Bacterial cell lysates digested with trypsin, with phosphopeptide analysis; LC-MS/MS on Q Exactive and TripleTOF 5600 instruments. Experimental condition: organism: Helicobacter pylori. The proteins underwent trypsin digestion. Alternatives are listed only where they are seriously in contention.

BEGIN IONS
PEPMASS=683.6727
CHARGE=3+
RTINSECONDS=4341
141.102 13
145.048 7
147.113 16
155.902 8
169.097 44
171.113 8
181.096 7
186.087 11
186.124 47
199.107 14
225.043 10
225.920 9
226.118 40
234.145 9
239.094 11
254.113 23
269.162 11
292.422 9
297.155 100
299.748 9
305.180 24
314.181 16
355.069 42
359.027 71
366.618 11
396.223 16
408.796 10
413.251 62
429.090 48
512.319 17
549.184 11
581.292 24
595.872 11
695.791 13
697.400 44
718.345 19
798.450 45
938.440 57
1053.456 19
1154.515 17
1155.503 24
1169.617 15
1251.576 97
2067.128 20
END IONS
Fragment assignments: y1 +K (147.113), y2 +S (234.145), y3 +A (305.180), y5 +FE (581.292), y6 +H (718.345), y8 +GY (938.440), y9 +D (1053.456), y10 +T (1154.515), y11 +P (1251.576), b2 +[Carbamidomethyl]-AG (186.087), b3 +K (314.181), b4 +V (413.251), b5 +V (512.319), b7 +GQ (697.400), b8 +T (798.450), b3-NH3 (297.155), b4-NH3 (396.223), int TP-CO (171.113), int TP-H2O (181.096), int GK (186.124), int TP (199.107)
Possible sequences:
#1 [Carbamidomethyl]-AGKVVGQTPTDGYHFEASK, 0.75
#2 other, 0.25